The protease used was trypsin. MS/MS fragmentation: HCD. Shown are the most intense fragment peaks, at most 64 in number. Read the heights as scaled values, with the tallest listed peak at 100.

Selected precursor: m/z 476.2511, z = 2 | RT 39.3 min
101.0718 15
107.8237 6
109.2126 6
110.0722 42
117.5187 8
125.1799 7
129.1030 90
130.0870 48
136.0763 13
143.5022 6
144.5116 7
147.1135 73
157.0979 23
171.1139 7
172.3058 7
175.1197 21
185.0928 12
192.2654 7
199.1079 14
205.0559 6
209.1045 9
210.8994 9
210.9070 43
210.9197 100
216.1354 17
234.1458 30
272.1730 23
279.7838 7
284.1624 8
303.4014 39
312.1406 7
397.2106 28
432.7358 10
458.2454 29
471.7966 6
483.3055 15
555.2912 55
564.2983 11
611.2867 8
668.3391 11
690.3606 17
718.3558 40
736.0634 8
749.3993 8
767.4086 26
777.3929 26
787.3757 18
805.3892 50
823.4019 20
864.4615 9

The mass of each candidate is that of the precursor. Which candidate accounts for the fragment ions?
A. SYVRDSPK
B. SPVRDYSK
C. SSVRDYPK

B = SPVRDYSK. Matching the b and y ions to the spectrum gives 4 for A, 12 for B and 4 for C.

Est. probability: 99%
Peak assignments: y1-18 (129.1030), y1-17 (130.0870), Y immonium (136.0763), y1 (147.1135), a2 (157.0979), b2 (185.0928), y2-18 (216.1354), y2 (234.1458), b3 (284.1624), y3 (397.2106), y7^2 (432.7358), b5 (555.2912), y5 (668.3391), a6 (690.3606), b6 (718.3558), y6-18 (749.3993), y6 (767.4086), a7 (777.3929), b7-18 (787.3757), b7 (805.3892), y7 (864.4615)